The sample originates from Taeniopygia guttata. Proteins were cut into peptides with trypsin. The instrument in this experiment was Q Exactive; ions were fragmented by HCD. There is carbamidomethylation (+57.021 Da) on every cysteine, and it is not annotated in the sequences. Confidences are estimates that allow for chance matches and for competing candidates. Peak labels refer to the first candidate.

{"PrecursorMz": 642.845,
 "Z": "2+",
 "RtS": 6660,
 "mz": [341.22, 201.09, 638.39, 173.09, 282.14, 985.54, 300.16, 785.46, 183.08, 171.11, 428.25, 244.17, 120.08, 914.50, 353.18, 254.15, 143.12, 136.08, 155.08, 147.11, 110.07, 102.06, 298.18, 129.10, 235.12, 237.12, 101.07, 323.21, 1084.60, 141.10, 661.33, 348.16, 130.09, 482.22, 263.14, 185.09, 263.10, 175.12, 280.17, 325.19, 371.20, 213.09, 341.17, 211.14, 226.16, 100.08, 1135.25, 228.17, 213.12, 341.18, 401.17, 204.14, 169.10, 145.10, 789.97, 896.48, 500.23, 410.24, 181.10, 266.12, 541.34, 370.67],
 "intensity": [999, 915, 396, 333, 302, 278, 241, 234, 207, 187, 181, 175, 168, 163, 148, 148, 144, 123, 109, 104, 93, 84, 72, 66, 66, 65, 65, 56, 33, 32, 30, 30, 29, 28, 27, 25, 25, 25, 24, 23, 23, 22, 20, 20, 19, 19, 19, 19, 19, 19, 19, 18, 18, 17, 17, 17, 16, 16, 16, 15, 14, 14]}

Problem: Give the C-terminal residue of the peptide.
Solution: The residue is lysine (K).

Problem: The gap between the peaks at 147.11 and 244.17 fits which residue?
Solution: Peak-to-peak difference 97.06; matches proline (P), residue mass 97.05.

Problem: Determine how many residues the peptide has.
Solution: The peptide has 12 residues.

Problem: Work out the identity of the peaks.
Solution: 102.06 (a(1)), 120.08 (F immonium), 129.10 (y(1)-H2O), 130.09 (y(1)-NH3), 143.12 (int(AV-CO)), 147.11 (y(1)), 171.11 (int(AV)), 173.09 (a(2)), 183.08 (b(2)-H2O), 185.09 (int(SP)), 201.09 (b(2)), 211.14 (int(PL)), 226.16 (y(2)-H2O), 244.17 (y(2)), 280.17 (int(PLS-H2O)), 282.14 (b(3)-H2O), 298.18 (int(PLS)), 300.16 (b(3)), 323.21 (y(3)-H2O), 341.22 (y(3)), 348.16 (int(AEF)), 353.18 (b(4)-H2O), 371.20 (b(4)), 410.24 (y(4)-H2O), 428.25 (y(4)), 482.22 (b(5)-H2O), 500.23 (b(5)), 638.39 (y(6)), 785.46 (y(7)), 914.50 (y(8)), 985.54 (y(9)), 1084.60 (y(10))

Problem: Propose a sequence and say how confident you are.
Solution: EAVAEFPLSPPK
Conf.: almost certain, 99%

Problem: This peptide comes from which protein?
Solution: Stathmin (B5G331), residues 30 to 41; number of other genes with the same peptide: 10.

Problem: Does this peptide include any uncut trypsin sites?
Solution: Zero missed sites.